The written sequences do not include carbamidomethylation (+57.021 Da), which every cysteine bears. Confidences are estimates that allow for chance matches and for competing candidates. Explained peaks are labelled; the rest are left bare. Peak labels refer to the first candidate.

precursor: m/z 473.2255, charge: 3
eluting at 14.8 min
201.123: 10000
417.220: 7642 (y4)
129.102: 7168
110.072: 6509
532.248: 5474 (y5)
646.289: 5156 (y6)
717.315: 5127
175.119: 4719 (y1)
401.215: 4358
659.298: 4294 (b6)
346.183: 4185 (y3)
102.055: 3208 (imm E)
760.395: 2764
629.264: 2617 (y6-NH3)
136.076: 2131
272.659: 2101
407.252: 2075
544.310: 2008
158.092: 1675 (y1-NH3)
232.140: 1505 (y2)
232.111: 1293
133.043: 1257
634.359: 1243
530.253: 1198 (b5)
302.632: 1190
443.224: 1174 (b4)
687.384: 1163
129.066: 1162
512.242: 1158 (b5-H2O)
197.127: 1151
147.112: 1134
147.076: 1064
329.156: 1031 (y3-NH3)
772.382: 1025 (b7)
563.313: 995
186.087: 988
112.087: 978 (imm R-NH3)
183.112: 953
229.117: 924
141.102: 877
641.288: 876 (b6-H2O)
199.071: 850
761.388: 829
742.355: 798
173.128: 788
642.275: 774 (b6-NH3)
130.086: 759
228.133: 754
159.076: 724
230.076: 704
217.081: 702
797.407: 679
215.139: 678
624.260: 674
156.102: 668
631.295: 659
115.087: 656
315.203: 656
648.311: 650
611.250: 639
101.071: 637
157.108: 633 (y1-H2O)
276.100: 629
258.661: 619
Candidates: {"KNAESELNDANGR": "firm"}
Chemical formula: C55H92N20O24
Calculated mass: 1416.6593 Da
Error: -3.3 ppm
Precursor neutral mass: 1416.655 Da

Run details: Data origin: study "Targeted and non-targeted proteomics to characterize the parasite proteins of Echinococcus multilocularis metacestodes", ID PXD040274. The sample derives from Echinococcus multilocularis. The sample: material: metacestode vesicle tissue; method: nanoLC C18, Q Exactive, data-dependent label-free. The protease used was trypsin. Which fragmentation method? HCD.